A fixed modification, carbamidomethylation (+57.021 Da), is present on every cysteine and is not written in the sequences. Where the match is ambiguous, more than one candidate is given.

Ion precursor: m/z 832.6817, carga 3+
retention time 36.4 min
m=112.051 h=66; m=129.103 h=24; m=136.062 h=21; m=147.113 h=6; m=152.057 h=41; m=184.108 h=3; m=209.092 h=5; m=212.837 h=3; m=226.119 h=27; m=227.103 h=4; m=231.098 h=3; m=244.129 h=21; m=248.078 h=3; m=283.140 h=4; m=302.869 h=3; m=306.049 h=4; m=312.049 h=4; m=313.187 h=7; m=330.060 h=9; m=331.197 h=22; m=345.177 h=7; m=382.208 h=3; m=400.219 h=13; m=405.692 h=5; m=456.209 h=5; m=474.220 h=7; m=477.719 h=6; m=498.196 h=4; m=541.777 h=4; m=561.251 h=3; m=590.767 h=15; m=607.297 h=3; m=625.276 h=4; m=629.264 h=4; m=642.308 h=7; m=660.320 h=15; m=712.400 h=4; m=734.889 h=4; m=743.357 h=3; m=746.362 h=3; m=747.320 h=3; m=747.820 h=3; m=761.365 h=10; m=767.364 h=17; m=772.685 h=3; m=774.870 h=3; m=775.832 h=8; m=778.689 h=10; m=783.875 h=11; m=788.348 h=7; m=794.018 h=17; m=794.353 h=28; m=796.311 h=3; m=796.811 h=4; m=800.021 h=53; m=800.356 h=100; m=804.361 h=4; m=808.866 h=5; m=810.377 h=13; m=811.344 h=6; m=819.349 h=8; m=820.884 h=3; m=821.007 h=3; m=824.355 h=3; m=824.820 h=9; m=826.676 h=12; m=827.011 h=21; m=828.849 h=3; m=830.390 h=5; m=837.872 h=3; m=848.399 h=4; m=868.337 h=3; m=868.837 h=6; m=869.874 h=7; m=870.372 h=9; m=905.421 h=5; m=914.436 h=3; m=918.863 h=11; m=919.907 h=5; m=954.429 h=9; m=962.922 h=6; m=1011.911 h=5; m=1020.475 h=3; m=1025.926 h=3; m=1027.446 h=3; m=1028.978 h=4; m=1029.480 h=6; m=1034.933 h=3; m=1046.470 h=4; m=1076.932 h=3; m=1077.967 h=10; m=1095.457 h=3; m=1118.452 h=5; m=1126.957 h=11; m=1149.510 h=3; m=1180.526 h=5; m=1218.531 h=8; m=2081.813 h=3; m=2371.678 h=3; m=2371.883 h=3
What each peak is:
y1+ 147.113
y3+ 331.197
y4+ 498.196
y7+ 810.377
y7++ 405.692
y9+ 954.429
y9++ 477.719
y11+ 1180.526
y11++ 590.767
y14++ 796.311
y15++ 824.820
y16++ 868.337
y17++ 918.863
y19++ 1011.911
y21++ 1126.957
b2+ 244.129
b3+ 345.177
b4+ 474.220
b5+ 561.251
b6+ 660.320
b7+ 761.365
b8+ 848.399
b9+ 905.421
b11+ 1149.510
y1-H2O+ 129.103
y3-H2O+ 313.187
y4-H3PO4+ 400.219
y7-H3PO4+ 712.400
y11-H3PO4++ 541.777
y12-H3PO4++ 625.276
y14-H3PO4++ 747.320
y15-H3PO4++ 775.832
y16-H3PO4++ 819.349
y17-H3PO4++ 869.874
y19-H3PO4++ 962.922
y20-H3PO4++ 1027.446
y21-H3PO4++ 1077.967
y21-NH3++ 1118.452
b2-H2O+ 226.119
b2-NH3+ 227.103
b4-H2O+ 456.209
b6-H2O+ 642.308
b7-H2O+ 743.357
b8-H2O+ 830.390
b12-H3PO4+ 1218.531
p-H3PO4+++ 800.021
p-CH4SO+++ 811.344
p-H2O+++ 826.676
p-NH3+++ 827.011
int TE 231.098
y14-H3PO4++ 13C 747.820
y14++ 13C 796.811
p-H3PO4+++ 13C 800.356
y16++ 13C 868.837
y17-H3PO4++ 13C 870.372
Proposed sequence: DKTESVTSGPM(ox)S(ph)PEGSPSKS(ph)PSK (high)
Modifications: oxidation on M11, phosphorylation on S12 and phosphorylation on S20; Precursor mass error: +2.3 ppm; Share of listed intensity explained: 63%; Bond coverage: 15 of 22; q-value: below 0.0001; Neutral mass: 2495.023 Da

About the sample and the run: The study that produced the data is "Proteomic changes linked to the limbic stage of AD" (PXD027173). Species: Homo sapiens. Postmortem brain regions affected in the limbic stage of Alzheimer's disease (Braak III-IV) were compared with control brains by global proteomics, acetylation stoichiometry and phosphoproteomics. The regions are total hippocampus, CA1, entorhinal cortex and perirhinal cortex. Only 7 runs are deposited here, all from Alzheimer's disease tissue, mostly phosphoproteome runs. Conditions of this sample: material: brain tissue, entorhinal cortex; clinical group: Alzheimer's disease (Braak stage III-IV); extract: Fe(III)-IMAC phosphopeptide enrichment. The enzyme used for digestion was trypsin. Instrument used: Q Exactive HF. Fragmentation used: HCD.